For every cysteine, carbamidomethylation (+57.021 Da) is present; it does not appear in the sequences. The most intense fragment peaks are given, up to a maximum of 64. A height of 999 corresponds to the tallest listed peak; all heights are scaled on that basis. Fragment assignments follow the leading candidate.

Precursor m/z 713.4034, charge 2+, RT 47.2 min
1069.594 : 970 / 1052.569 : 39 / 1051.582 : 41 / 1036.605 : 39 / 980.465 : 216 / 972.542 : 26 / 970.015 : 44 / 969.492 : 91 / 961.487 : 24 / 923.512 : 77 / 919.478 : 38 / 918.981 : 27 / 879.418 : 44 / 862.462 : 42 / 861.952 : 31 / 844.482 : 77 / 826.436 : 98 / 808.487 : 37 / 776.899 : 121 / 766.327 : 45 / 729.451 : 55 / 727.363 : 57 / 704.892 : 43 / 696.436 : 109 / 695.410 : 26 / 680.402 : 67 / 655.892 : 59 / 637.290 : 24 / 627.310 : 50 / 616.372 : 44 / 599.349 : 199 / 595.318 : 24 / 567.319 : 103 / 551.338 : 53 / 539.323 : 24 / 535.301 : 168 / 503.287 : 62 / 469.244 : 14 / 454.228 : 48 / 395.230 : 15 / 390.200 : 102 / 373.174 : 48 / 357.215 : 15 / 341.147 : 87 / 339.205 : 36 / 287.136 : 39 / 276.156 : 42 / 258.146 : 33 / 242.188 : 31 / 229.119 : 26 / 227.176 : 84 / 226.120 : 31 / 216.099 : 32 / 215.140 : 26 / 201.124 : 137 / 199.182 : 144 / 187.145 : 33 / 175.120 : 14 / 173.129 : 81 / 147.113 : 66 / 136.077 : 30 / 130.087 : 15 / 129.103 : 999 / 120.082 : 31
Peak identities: 129.103 = y_1-H2O; 130.087 = y_1-NH3; 147.113 = y_1; 199.182 = int. LL-CO; 201.124 = a_2; 226.120 = int. PQ; 227.176 = int. LL; 229.119 = b_2; 242.188 = int. LK; 258.146 = y_2-H2O; 276.156 = y_2; 339.205 = b_3-H2O; 341.147 = int. PQN[Deamidated]; 357.215 = b_3; 373.174 = y_3-NH3; 390.200 = y_3; 469.244 = int. KPQN[Deamidated]; 503.287 = y_4; 535.301 = y_9++; 567.319 = b_10-NH3++; 599.349 = y_10++; 616.372 = y_5; 655.892 = y_11++; 680.402 = int. PQN[Deamidated]LLI; 704.892 = p-NH3++; 729.451 = y_6; 844.482 = y_7; 972.542 = y_8; 1036.605 = b_9; 1051.582 = y_9-H2O; 1052.569 = y_9-NH3; 1069.594 = y_9
Possible sequences:
- DLKPQN[Deamidated]LLINEK [95%]
Modified residues: deamidation on N6
Molecular formula: C63H108N16O21
Theoretical neutral mass: 1424.7875 Da
Precursor mass error: +3.3 ppm
Explained intensity: 70%
Backbone bonds with an ion: 11 of 11
Protein match: Cyclin-dependent kinase 17 (CDK17, Q00537)

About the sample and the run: The sample material stems from Homo sapiens. Protein cleavage by trypsin. Precursor fragmentation: HCD.